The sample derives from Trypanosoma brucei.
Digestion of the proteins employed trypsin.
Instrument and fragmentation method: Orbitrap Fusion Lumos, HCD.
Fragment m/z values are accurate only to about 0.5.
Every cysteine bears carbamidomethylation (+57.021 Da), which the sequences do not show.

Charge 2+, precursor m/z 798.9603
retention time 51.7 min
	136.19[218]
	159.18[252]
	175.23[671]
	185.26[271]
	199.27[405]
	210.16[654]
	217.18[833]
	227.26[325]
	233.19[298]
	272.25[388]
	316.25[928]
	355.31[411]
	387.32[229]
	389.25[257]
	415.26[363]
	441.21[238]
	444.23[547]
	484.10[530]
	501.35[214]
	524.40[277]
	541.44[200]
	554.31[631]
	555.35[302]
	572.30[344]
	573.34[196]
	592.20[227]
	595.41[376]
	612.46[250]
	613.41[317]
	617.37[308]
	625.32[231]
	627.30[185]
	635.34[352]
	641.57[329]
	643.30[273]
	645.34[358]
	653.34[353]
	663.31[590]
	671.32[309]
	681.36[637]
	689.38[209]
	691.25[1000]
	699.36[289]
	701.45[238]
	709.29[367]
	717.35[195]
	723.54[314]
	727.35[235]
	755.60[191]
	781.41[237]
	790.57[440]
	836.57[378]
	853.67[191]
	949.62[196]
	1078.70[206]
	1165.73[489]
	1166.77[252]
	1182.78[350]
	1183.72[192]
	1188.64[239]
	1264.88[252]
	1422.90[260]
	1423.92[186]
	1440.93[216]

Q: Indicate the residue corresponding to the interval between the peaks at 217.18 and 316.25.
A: Measured gap 99.07 versus residue mass 99.07: a match to valine (V).

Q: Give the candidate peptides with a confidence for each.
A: SEVVSEILQAPLRR, 99%

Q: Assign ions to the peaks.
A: 691.25 [y12²⁺], 316.25 [b3], 217.18 [b2], 175.23 [y1], 484.10 [y8²⁺], 415.26 [b4], 1182.78 [y10], 641.57 [y11²⁺], 613.41 [b6-H2O], 723.54 [y6-NH3], 524.40 [y4-NH3], 1422.90 [b13], 1264.88 [y11-NH3], 612.46 [y5], 387.32 [a4], 592.20 [y10²⁺], 1078.70 [y9-NH3], 541.44 [y4], 949.62 [y8-NH3], 1183.72 [y10 13C], 853.67 [y7], 755.60 [y13²⁺], 1423.92 [b13 13C]

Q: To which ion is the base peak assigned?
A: Assignment for m/z 691.25: y12²⁺, i.e. the last 12 residues (VVSEILQAPLRR), charge 2+.

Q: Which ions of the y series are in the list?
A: y1, y4, y5, y7, y8, y10, y11, y12 and y13.

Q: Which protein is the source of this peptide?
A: Dynamin-type G domain-containing protein (Tb07.22O10.400, Q57XN3), residues 397 to 410.

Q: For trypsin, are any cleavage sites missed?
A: 1 in total, after R13.